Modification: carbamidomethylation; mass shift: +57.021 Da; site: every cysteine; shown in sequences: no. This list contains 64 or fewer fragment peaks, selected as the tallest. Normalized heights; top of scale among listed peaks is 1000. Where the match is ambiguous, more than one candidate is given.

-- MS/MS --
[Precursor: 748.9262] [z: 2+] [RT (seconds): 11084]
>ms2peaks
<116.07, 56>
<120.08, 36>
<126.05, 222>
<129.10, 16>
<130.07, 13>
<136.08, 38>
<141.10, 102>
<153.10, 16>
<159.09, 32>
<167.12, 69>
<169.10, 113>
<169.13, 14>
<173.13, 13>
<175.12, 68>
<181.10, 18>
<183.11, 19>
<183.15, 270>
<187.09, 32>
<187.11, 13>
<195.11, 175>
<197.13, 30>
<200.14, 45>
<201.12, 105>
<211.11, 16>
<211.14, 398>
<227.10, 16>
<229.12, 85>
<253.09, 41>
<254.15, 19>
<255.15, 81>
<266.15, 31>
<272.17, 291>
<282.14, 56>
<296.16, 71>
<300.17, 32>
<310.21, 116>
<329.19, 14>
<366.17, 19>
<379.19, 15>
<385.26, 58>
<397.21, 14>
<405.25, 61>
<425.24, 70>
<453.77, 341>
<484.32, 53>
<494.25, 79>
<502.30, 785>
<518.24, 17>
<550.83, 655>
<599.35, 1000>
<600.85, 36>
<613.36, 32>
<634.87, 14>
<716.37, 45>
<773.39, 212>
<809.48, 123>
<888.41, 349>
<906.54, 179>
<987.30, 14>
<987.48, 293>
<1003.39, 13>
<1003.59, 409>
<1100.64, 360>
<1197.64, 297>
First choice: EVAPPPPPVEVPIR [strong]
PTMs: none; Elemental formula: C70H113N17O19; Calculated mass: 1495.8399 Da; Precursor error: -1.3 ppm; Source protein: Chromodomain-helicase-DNA-binding protein 4 (CHD4, Q14839); Residues: 245-258; Protein's organism: Homo sapiens; Residues whose order the peaks leave open: E1-V2, P8-V9, P12-I13
Fragment annotation: y11++ at 599.35 | y9++ at 502.30 | y10++ at 550.83 | y9 at 1003.59 | internal PI at 211.14 | y10 at 1100.64 | y8++ at 453.77 | internal PI-CO at 183.15 | y8 at 906.54 | internal PP at 195.11 | y7 at 809.48 | internal VPI at 310.21 | internal AP at 169.10 | a2 at 201.12 | internal AP-CO at 141.10 | b2 at 229.12 | internal PVEV at 425.24 | internal PP-CO at 167.12 | y1 at 175.12 | y7++ at 405.25 | y3 at 385.26 | b3-H2O at 282.14 | y4 at 484.32 | y5 at 613.36 | internal APP at 266.15 | internal PV at 197.13 | b2-H2O at 211.11 | internal PV-CO at 169.13 | b4 at 397.21 | y12++ at 634.87

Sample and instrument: Origin (species): Homo sapiens. Recorded for this sample: strain: K562; treatment: none (nuclear proteome); extract: nuclear extract, FASP digest; method: label-free, SAX fractionation; fraction: SAX pH 11. Acquired with HCD fragmentation.